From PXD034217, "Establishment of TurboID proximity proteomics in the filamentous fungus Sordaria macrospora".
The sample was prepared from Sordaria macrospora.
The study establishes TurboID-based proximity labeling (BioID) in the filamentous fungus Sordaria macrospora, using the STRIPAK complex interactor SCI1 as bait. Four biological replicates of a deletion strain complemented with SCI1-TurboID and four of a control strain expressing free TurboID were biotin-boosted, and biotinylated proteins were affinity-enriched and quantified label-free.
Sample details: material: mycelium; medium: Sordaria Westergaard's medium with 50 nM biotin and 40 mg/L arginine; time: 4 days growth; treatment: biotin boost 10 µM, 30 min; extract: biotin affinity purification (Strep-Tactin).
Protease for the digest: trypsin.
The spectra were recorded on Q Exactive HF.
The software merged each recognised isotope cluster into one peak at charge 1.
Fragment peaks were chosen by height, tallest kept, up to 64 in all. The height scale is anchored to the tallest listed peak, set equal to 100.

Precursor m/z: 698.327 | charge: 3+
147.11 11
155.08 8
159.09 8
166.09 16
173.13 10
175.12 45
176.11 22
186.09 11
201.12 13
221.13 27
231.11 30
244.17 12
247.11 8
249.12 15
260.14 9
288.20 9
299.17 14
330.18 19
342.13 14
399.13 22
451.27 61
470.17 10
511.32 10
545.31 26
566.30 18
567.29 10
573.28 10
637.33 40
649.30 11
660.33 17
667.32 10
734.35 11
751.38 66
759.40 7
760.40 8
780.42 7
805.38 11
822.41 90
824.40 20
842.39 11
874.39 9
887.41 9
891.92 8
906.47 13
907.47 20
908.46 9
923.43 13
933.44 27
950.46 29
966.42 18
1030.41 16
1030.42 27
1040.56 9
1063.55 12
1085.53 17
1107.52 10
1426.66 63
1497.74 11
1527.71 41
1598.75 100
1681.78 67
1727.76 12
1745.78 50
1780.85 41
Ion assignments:
| m/z | ion |
|---|---|
| 175.12 | y1 +R |
| 288.20 | y2 +I |
| 451.27 | y3 +Y |
| 566.30 | y4 +D |
| 637.33 | y5 +A |
| 751.38 | y6 +N |
| 822.41 | y7 +A |
| 950.46 | y8 +Q |
| 1063.55 | y9 +L |
| 1426.66 | y12 +PED[+21.9819] |
| 1527.71 | y13 +T |
| 1598.75 | y14 +A |
| 1745.78 | y15 +M[+15.9949] |
| 249.12 | b2 +FT |
| 667.32 | b6 |
| 1030.42 | b9 +PED[+21.9819] |
| 734.35 | y6-NH3 |
| 933.44 | y8-NH3 |
| 1681.78 | y15-CH4SO |
| 1727.76 | y15-H2O |
| 1780.85 | y16-CH4SO |
| 231.11 | b2-H2O |
| 330.18 | b3-H2O |
| 649.30 | b6-H2O |
| 966.42 | b9-CH4SO |
| 221.13 | a2 |
| 173.13 | internal TV-CO |
| 186.09 | internal AN |
| 201.12 | internal TV |
| 247.11 | internal VM[+15.9949] |
Putative IDs:
- FTVM[+15.9949]ATPEDLQANADYIR and a sodium ion in place of a proton (+21.982 Da), position not fixed by the fragments	fairly high
Precursor neutral mass: 2091.959 Da